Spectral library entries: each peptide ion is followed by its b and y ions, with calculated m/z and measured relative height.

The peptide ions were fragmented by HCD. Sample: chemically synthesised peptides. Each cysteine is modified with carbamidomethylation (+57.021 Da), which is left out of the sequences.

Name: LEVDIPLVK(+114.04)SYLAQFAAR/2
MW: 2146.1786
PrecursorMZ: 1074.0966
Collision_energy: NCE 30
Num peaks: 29
175.119 4 y1
243.134 47 b2
246.156 4 y2
317.193 5 y3
342.202 14 b3
457.229 69 b4
464.262 6 y4
570.313 15 b5
592.320 8 y5
634.841 2 y10 2+
663.357 16 y6
667.366 4 b6
684.375 9 y11 2+
776.441 9 y7
780.450 7 b7
789.444 100 y13 2+
845.986 13 y14 2+
879.519 5 b8
903.499 2 y15 2+
939.505 12 y8
953.033 3 y16 2+
1017.555 6 y17 2+
1026.537 39 y9
1121.656 4 b9
1268.675 35 y10
1367.743 15 y11
1480.827 7 y12
1577.880 89 y13
1805.991 3 y15

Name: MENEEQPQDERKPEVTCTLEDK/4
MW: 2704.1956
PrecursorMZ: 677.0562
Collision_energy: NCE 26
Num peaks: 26
147.113 4 y1
261.090 31 b2
262.140 8 y2
375.133 4 b3
504.176 3 b4
535.603 3 y13 3+
596.282 4 y10 2+
605.314 1 y5
648.983 15 y16 3+
691.669 4 y17 3+
734.683 11 y18 3+
738.380 3 y12 2+
765.345 3 y6
777.697 12 y19 3+
802.901 4 y13 2+
815.362 1 b20 3+
815.711 100 y20 3+
853.704 14 b21 3+
858.726 44 y21 3+
860.415 3 y14 2+
866.392 3 y7
965.461 1 y8
972.970 25 y16 2+
1037.000 3 y17 2+
1101.521 4 y18 2+
1158.018 1 b19 2+

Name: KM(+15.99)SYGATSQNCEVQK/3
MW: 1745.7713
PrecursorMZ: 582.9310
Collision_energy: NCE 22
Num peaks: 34
147.113 26 y1
275.171 17 y2
276.138 1 b2
327.649 4 b6 2+
332.160 3 y5 2+
363.170 1 b3
374.240 10 y3
378.173 21 b7 2+
389.182 12 y6 2+
421.689 5 b8 2+
453.211 17 y7 2+
485.719 8 b9 2+
496.727 32 y8 2+
503.282 12 y4
526.233 4 b4
542.740 15 b10 2+
547.251 18 y9 2+
583.254 100 b5
611.280 1 y11 2+
622.755 7 b11 2+
654.292 41 b6
663.313 30 y5
687.277 11 b12 2+
692.812 1 y12 2+
736.811 10 b13 2+
755.339 35 b7
777.356 69 y6
800.840 12 b14 2+
842.371 12 b8
905.415 20 y7
970.430 5 b9
992.447 13 y8
1084.473 2 b10
1093.494 1 y9

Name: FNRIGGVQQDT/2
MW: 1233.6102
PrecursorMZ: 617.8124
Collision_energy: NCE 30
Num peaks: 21
120.066 20 y1
235.092 27 y2
262.119 5 b2
363.151 19 y3
372.711 6 b7 2+
418.220 37 b3
436.741 23 b8 2+
491.210 7 y4
500.770 11 b9 2+
531.304 27 b4
558.283 11 b10 2+
588.325 19 b5
645.347 22 b6
704.321 2 y7
744.415 100 b7
817.405 3 y8
872.474 97 b8
973.506 11 y9
1000.532 26 b9
1087.549 3 y10
1115.559 6 b10

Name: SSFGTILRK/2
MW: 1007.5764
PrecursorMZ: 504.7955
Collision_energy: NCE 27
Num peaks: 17
147.113 5 y1
175.071 20 b2
303.214 7 y2
315.719 2 y5 2+
322.140 2 b3
344.229 9 y6 2+
379.161 5 b4
416.298 14 y3
417.763 100 y7 2+
431.743 2 b8 2+
461.279 29 y8 2+
480.209 2 b5
529.382 16 y4
630.430 15 y5
687.451 50 y6
834.520 20 y7
862.478 3 b8

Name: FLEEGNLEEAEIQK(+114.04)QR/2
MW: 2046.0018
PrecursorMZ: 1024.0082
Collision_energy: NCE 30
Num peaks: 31
175.119 15 y1
261.160 35 b2
303.178 21 y2
390.202 21 b3
519.245 10 b4
545.315 30 y3
576.266 4 b5
673.374 50 y4
679.357 2 y10 2+
690.309 9 b6
736.379 1 y11 2+
764.889 5 y12 2+
786.458 38 y5
803.393 14 b7
829.411 7 y13 2+
893.932 10 y14 2+
915.501 49 y6
932.436 5 b8
950.474 3 y15 2+
986.538 69 y7
1061.479 4 b9
1115.580 81 y8
1132.516 3 b10
1244.623 100 y9
1261.558 3 b11
1357.707 36 y10
1374.642 2 b12
1471.750 16 y11
1528.771 32 y12
1657.814 12 y13
1786.857 6 y14

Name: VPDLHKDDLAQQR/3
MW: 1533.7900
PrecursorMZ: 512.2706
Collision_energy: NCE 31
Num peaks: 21
175.119 6 y1
197.128 4 b2
251.640 1 y4 2+
281.653 4 b5 2+
303.178 7 y2
345.700 11 b6 2+
403.214 3 b7 2+
423.209 1 y7 2+
431.236 21 y3
460.727 2 b8 2+
487.257 9 y8 2+
502.273 32 y4
555.786 28 y9 2+
612.328 30 y10 2+
615.357 20 y5
669.842 47 y11 2+
718.368 100 y12 2+
730.384 12 y6
845.411 28 y7
973.506 23 y8
1110.565 3 y9

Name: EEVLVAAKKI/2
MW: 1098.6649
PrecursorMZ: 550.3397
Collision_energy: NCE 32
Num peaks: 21
132.102 6 y1
259.092 100 b2
260.197 34 y2
315.221 5 y6 2+
358.161 55 b3
371.763 11 y7 2+
388.292 20 y3
421.297 14 y8 2+
459.329 22 y4
471.245 17 b4
484.792 9 b9 2+
485.818 4 y9 2+
530.366 82 y5
570.313 5 b5
629.434 82 y6
641.350 3 b6
712.388 1 b7
742.519 59 y7
841.587 30 y8
968.578 5 b9
970.630 2 y9

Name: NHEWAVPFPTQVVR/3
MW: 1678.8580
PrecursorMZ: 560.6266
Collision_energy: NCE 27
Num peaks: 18
175.119 2 y1
252.109 5 b2
350.211 39 y6 2+
369.172 4 b6 2+
373.256 2 y3
381.152 8 b3
417.698 9 b7 2+
423.745 3 y7 2+
472.272 26 y8 2+
501.314 6 y4
567.231 7 b4
602.362 9 y5
638.268 58 b5
699.415 100 y6
737.337 82 b6
846.483 10 y7
943.536 38 y8
981.458 7 b8

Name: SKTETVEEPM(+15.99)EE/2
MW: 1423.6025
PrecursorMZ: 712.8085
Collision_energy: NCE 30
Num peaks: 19
148.060 10 y1
216.134 13 b2
277.103 4 y2
317.182 4 b3
424.138 12 y3
446.225 9 b4
501.243 4 b9 2+
521.191 100 y4
547.272 7 b5
574.761 4 b10 2+
639.282 2 b11 2+
646.341 18 b6
650.234 8 y5
775.383 14 b7
779.276 3 y6
904.426 33 b8
1001.479 3 b9
1148.514 13 b10
1277.557 3 b11

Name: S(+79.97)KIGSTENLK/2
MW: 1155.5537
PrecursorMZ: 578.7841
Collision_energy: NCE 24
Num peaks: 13
147.113 9 y1
260.197 4 y2
296.101 7 b2
374.240 5 y3
409.185 11 b3
431.237 3 y8 2+
495.285 9 y9 2+
503.282 2 y4
604.330 7 y5
691.362 10 y6
748.384 100 y7
861.468 92 y8
897.371 2 b8

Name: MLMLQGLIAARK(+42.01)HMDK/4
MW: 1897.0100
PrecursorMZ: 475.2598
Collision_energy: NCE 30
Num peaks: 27
147.113 11 y1
245.132 53 b2
262.140 11 y2
333.512 1 y8 3+
371.206 8 y9 3+
376.172 24 b3
393.180 10 y3
408.901 1 y10 3+
464.245 14 y7 2+
489.256 10 b4
499.764 81 y8 2+
530.239 3 y4
556.306 100 y9 2+
612.848 13 y10 2+
641.358 99 y11 2+
674.336 12 b6
700.345 1 y5
705.388 53 y12 2+
753.426 4 b13 2+
761.930 36 y13 2+
787.420 1 b7
818.946 2 b14 2+
827.450 6 y14 2+
856.446 1 y6
927.483 5 y7
998.520 6 y8
1111.604 3 y9